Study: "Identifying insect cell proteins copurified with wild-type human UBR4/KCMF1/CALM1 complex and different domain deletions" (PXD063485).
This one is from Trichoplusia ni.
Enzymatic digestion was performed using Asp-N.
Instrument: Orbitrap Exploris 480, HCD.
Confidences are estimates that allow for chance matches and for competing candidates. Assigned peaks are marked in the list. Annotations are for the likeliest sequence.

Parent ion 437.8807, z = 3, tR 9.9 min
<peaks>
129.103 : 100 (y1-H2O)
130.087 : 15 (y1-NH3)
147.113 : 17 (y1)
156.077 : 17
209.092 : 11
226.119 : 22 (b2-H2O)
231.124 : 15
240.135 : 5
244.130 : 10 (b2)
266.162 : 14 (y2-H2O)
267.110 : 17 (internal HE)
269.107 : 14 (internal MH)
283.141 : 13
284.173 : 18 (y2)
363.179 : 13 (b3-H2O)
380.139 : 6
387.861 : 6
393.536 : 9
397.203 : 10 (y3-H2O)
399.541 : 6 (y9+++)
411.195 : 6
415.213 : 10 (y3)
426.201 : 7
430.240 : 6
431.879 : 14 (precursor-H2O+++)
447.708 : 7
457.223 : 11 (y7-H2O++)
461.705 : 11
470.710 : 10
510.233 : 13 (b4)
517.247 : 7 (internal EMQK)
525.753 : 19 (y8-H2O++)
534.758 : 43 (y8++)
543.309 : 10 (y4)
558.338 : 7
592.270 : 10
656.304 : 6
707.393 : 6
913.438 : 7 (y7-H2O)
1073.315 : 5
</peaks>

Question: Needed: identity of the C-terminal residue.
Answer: Lysine, i.e. K.

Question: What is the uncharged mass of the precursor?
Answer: Take the m/z, subtract 1.00728, multiply what remains by 3, and you get 1310.620 Da.

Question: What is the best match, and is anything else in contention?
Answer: DKHEMQKMHK
Est. probability: 99%